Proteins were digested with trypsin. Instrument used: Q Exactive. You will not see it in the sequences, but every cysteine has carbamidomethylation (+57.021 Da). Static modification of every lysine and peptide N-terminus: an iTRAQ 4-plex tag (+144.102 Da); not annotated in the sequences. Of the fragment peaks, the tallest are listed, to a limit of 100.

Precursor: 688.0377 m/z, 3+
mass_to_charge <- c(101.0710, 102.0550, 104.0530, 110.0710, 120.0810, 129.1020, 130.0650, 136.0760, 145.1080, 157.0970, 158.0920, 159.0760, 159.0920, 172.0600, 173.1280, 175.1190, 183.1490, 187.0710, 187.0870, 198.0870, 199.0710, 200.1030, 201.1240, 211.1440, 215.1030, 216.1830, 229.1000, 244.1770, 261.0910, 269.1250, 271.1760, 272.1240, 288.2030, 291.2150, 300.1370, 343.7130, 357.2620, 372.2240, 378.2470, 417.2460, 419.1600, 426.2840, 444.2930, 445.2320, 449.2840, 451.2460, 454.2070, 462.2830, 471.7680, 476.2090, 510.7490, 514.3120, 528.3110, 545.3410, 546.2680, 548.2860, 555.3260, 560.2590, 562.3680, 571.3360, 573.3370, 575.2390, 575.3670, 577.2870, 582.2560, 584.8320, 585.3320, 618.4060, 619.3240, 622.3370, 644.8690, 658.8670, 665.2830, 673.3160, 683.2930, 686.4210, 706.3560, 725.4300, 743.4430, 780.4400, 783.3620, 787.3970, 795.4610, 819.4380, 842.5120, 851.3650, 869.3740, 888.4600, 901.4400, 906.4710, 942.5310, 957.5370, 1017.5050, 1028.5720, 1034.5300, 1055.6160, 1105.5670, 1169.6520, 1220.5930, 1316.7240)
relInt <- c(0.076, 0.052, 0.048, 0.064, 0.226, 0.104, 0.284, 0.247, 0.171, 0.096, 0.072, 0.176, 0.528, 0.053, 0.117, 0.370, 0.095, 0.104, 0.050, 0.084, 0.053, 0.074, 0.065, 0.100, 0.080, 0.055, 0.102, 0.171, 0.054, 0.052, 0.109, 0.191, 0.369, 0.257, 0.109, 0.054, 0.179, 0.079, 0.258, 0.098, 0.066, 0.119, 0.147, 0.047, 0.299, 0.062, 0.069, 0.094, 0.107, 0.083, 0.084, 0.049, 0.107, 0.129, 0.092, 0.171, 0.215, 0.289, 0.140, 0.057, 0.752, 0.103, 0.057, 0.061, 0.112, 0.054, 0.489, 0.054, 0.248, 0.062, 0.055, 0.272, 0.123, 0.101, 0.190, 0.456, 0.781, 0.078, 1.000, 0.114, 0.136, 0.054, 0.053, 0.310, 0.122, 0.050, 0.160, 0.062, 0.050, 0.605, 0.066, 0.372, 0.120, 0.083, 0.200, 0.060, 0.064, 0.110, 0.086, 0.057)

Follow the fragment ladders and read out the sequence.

Precursor neutral mass is 2061.091 Da (m/z 688.0377, charge state 3+).

y series (read from the C-terminus; start 19.018, water plus a proton):
y1 175.1190: +156.1012 = R
y2 288.2030: +113.0840 = L/I
y3 417.2460: +129.0430 = E
y4 548.2860: +131.0400 = M
y5 619.3240: +71.0380 = A
y6 706.3560: +87.0320 = S
y7 819.4380: +113.0820 = L/I
y8 906.4710: +87.0330 = S
y9 1034.5300: +128.0590 = Q
y10 1105.5670: +71.0370 = A
y11 1220.5930: +115.0260 = D
What remains between the final y ion and the whole peptide (MH+)? 841.51 = a gap, not read here

b series read N-terminus first; origin at a proton (1.007):
b1 244.1770: +243.1697 = V with the terminal +144.10
b2 357.2620: +113.0850 = L/I
b3 444.2930: +87.0310 = S
b4 573.3370: +129.0440 = E
b5 686.4210: +113.0840 = L/I
b6 743.4430: +57.0220 = G
b7 842.5120: +99.0690 = V
b8 957.5370: +115.0250 = D
b9 1028.5720: +71.0350 = A

It matches VLSELGVDAQSLSAMEIR, which is 2061.090 Da by calculation. The steps do not tell L from I, so the letters chosen there are not shown by the ladders.

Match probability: 0.99
Ion assignments: 101.0710 -> immonium Q; 102.0550 -> immonium E; 104.0530 -> immonium M; 129.1020 -> int(GV-CO); 145.1080 -> intact tag; 157.0970 -> int(GV); 158.0920 -> y1-NH3; 159.0760 -> int(SA); 173.1280 -> int(LS-CO); 175.1190 -> y1; 187.0710 -> int(DA); 200.1030 -> int(AQ); 201.1240 -> int(LS); 215.1030 -> int(VD); 216.1830 -> a1; 244.1770 -> b1; 261.0910 -> int(ME); 271.1760 -> y2-NH3; 272.1240 -> int(GVD); 288.2030 -> y2; 357.2620 -> b2; 417.2460 -> y3; 419.1600 -> int(SAME); 426.2840 -> b3-H2O; 444.2930 -> b3; 545.3410 -> a4; 548.2860 -> y4; 555.3260 -> b4-H2O; 573.3370 -> b4; 619.3240 -> y5; 686.4210 -> b5; 706.3560 -> y6; 725.4300 -> b6-H2O; 743.4430 -> b6; 819.4380 -> y7; 842.5120 -> b7; 888.4600 -> y8-H2O; 906.4710 -> y8; 957.5370 -> b8; 1017.5050 -> y9-NH3; 1028.5720 -> b9; 1034.5300 -> y9; 1105.5670 -> y10; 1220.5930 -> y11